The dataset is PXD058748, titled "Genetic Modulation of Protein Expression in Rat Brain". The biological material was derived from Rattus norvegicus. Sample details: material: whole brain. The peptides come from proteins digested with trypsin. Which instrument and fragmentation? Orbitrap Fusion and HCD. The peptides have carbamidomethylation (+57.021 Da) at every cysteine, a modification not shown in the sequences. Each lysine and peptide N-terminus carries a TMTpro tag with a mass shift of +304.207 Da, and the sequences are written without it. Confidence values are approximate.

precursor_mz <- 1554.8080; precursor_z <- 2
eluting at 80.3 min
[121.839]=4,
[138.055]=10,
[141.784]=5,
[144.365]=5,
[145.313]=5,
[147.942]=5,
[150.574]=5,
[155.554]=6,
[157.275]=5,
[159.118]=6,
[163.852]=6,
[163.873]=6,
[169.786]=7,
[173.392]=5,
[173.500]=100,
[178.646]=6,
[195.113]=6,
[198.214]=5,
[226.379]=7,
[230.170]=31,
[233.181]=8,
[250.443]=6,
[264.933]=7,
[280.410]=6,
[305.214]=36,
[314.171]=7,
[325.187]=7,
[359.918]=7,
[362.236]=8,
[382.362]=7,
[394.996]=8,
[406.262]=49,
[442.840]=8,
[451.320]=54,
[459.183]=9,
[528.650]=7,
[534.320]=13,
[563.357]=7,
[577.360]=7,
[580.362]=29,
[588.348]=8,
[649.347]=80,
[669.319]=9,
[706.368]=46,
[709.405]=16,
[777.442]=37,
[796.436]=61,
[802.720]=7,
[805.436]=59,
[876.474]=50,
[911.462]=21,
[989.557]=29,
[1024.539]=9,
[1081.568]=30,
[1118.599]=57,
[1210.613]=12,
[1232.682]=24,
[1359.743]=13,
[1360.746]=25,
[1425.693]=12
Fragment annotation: y1 +K at 451.320 | y2 +E at 580.362 | y3 +E at 709.405 | y4 +S at 796.436 | y5 +D at 911.462 | y6 +L at 1024.539 | y7 +G at 1081.568 | y8 +E at 1210.613 | y10 +SQ at 1425.693 | b1 +T at 406.262 | b2 +Q at 534.320 | b3 +D at 649.347 | b4 +G at 706.368 | b5 +V at 805.436 | b6 +A at 876.474 | b7 +L at 989.557 | b8 +E at 1118.599 | b10 +IQ at 1359.743 | a5 at 777.442 | internal ALE at 314.171 | internal PLN at 325.187 | internal NSQE at 459.183 | internal PLNSQE at 669.319 | tag ion at 305.214
Peptide: TQDGVALEIQPLNSQEGLDSEEK 99%
PTMs: only the fixed ones | Chemical formula: C120[13C]14H220N30[15N]4O49 | Calculated mass: 3107.6119 Da | Mass error: -3.4 ppm | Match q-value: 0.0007 | Residues whose order the peaks leave open: I9-Q10, P11-N13, S14-Q15